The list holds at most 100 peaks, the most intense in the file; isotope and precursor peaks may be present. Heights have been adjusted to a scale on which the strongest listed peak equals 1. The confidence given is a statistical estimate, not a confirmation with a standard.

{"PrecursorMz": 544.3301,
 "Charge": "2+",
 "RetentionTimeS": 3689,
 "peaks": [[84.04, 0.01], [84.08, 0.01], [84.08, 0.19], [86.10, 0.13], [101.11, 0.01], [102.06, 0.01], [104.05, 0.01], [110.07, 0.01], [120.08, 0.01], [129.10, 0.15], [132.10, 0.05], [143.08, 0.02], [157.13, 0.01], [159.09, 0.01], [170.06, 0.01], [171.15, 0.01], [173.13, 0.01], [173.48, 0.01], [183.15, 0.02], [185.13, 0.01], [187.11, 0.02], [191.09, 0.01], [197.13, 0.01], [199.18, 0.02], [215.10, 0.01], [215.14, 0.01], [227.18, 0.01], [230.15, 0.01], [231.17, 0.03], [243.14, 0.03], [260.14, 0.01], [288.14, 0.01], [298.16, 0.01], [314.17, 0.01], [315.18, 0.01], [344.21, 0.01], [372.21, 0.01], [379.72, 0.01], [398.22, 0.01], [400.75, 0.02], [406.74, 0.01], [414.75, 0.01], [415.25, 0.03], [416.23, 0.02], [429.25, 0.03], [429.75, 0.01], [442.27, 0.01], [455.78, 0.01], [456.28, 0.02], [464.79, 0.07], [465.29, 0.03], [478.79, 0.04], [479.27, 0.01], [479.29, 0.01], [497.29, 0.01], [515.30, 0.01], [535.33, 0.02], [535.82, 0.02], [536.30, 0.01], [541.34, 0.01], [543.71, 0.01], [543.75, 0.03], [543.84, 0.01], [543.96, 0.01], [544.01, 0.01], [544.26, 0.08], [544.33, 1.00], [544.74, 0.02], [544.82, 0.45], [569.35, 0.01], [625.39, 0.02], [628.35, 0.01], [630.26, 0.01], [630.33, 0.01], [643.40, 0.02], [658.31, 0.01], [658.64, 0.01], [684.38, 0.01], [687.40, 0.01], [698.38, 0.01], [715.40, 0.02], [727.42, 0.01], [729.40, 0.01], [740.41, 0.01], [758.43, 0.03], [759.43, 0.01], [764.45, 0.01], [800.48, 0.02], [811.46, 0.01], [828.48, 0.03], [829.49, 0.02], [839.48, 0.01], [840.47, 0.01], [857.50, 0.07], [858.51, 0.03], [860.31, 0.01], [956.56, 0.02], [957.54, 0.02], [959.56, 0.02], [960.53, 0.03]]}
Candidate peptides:
  KTWKVDVVL: 0.99
Intensity explained: 54% | Bond coverage: 7 of 8 | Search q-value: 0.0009 | Organism: Homo sapiens
Peak identities:
* 84.08 = imm(K-NH3)
* 86.10 = imm(L/I)
* 101.11 = a1+
* 132.10 = y1+
* 159.09 = imm(W)
* 230.15 = b2+
* 231.17 = y2+
* 314.17 = internal-VDV
* 379.72 = b6++
* 398.22 = b3-H2O+
* 416.23 = b3+
* 429.25 = b7++
* 429.75 = b7++ isotope
* 442.27 = internal-KVDV
* 478.79 = b8++
* 479.29 = b8++ isotope
* 515.30 = internal-TWKV
* 535.33 = precursor-H2O++
* 535.82 = precursor-NH3++
* 544.33 = precursor++
* 625.39 = b5-H2O+
* 643.40 = b5+
* 740.41 = b6-H2O+
* 758.43 = b6+
* 759.43 = b6+ isotope
* 839.48 = b7-H2O+
* 840.47 = b7-NH3+
* 857.50 = b7+
* 858.51 = b7+ isotope
* 956.56 = b8+
* 959.56 = y8+
Likely interfering peptide: KMDRALLEL, charge 2, m/z 544.81; its peaks: b6+ 715.40, b7+ 828.48, y7+ 829.49, y8+ 960.53

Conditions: The sample is from Homo sapiens. No protease was added before measurement. How were the spectra acquired? On Orbitrap Fusion, using HCD.